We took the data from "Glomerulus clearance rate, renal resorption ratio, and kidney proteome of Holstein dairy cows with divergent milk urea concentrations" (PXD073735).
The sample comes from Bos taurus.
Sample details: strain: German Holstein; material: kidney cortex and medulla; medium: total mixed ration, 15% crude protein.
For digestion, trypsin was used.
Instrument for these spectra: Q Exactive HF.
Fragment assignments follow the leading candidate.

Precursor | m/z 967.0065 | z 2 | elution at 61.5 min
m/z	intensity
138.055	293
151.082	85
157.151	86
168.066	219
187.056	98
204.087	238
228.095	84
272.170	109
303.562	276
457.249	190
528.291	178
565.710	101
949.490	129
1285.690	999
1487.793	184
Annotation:
272.170 → y2
457.249 → y4
528.291 → y5
1285.690 → y12
1487.793 → y14
Sequence: TVSSATTPGDVLYIAGQPR
Match confidence: highly likely, 90%
Mods: none
Molecular formula: C84H137N23O29
Theoretical neutral mass: 1931.9953 Da
Mass error: +1.7 ppm
Intensity explained: 51%
Backbone bonds with an ion: 5 of 18
Protein's organism: Bos taurus
Neutral mass: 1931.998 Da
Peptide ends: one end was not made by the enzyme